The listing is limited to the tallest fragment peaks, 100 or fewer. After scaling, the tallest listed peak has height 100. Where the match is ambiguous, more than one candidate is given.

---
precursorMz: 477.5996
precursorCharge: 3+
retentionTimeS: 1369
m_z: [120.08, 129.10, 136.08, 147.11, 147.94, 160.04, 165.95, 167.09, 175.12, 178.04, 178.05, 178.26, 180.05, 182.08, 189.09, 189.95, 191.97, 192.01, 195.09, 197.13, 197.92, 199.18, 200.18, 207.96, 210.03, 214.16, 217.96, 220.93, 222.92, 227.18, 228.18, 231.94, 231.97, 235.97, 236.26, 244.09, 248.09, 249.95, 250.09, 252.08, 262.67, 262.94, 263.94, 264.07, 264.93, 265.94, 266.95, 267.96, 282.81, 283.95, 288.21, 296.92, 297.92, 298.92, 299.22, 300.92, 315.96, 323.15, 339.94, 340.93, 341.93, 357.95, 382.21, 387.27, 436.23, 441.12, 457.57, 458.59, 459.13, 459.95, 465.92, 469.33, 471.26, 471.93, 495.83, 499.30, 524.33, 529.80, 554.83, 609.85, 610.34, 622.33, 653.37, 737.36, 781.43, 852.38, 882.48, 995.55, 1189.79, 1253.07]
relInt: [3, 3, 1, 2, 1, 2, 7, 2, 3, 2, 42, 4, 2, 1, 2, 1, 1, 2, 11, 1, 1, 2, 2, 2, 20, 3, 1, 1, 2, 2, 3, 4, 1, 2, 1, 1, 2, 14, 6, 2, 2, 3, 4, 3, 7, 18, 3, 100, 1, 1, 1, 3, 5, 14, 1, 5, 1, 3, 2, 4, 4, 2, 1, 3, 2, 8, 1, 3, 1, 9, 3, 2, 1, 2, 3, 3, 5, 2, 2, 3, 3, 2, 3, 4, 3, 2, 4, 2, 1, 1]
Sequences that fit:
1. GHQLLTQEHVLR: highly likely, 90%
Mods: none
Molecular formula: C62H103N21O18
Share of listed intensity explained: 14%
Bond coverage: 11 of 11
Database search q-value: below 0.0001
Protein match: Agrin (Agrn, A2ASQ1)
Species: Mus musculus
Residues the ladder does not order: none
Labelled peaks: 167.09 (a2) | 175.12 (y1) | 195.09 (b2) | 262.67 (y4^2) | 288.21 (y2) | 323.15 (b3) | 382.21 (y6-18^2) | 387.27 (y3) | 436.23 (b4) | 458.59 (y11^3) | 471.93 (p-17^3) | 524.33 (y4) | 554.83 (y9^2) | 609.85 (y10-18^2) | 610.34 (y10-17^2) | 653.37 (y5) | 781.43 (y6) | 882.48 (y7) | 995.55 (y8)

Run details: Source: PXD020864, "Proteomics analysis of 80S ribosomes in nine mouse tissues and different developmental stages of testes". The sample originates from Mus musculus. Conditions of this sample: material: kidney; time: adult; extract: 80S ribosome (monosome) proteins. Digestion protease: trypsin. Acquisition: HCD on Orbitrap Fusion Lumos.